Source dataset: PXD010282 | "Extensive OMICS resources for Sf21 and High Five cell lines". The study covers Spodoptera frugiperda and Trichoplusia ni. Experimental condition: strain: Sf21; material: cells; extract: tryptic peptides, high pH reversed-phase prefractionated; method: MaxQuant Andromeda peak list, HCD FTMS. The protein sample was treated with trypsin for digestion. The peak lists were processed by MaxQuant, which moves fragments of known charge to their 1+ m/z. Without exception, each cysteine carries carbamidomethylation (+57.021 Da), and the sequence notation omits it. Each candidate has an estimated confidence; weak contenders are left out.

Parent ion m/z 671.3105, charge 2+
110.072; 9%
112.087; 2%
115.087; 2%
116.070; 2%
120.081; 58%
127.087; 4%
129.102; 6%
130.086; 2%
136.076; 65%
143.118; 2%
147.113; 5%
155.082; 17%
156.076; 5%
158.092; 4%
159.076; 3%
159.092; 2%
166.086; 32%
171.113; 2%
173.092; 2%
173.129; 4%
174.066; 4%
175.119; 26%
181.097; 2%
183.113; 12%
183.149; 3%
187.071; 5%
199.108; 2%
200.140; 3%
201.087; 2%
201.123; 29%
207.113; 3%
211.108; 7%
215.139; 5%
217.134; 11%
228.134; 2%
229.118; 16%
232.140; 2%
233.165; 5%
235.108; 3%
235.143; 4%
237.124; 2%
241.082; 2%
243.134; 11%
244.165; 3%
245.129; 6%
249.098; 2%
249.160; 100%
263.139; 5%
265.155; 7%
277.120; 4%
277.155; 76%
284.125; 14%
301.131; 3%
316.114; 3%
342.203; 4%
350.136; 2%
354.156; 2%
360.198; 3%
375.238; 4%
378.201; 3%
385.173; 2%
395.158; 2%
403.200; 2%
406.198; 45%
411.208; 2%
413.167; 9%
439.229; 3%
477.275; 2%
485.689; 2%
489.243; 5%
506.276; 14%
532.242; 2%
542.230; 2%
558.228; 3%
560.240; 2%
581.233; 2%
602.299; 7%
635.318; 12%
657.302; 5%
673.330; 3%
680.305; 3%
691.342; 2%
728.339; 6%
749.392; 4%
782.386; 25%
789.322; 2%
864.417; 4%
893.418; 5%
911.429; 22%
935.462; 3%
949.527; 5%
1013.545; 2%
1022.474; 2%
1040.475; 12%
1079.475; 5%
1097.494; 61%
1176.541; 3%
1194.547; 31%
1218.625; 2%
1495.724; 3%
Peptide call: FPGEEFEMSLR (prob. 0.99)
Modifications: none
Elemental formula: C60H88N14O19S
Monoisotopic mass: 1340.6071 Da
Mass error: -0.5 ppm
Bonds covered: 9 of 10
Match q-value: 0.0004
Neutral mass: 1340.606 Da
Order not shown by the fragments: S9-L10
Marked peaks:
- 112.087: imm R-NH3
- 120.081: imm F
- 158.092: y1-NH3
- 175.119: y1
- 217.134: a2
- 245.129: b2
- 284.125: internal PGE
- 316.114: internal GEE
- 375.238: y3
- 413.167: internal PGEE
- 506.276: y4
- 532.242: a5
- 542.230: b5-H2O
- 560.240: b5
- 635.318: y5
- 782.386: y6
- 893.418: y7-H2O
- 911.429: y7
- 1040.475: y8
- 1079.475: y9-H2O
- 1097.494: y9
- 1176.541: y10-H2O
- 1194.547: y10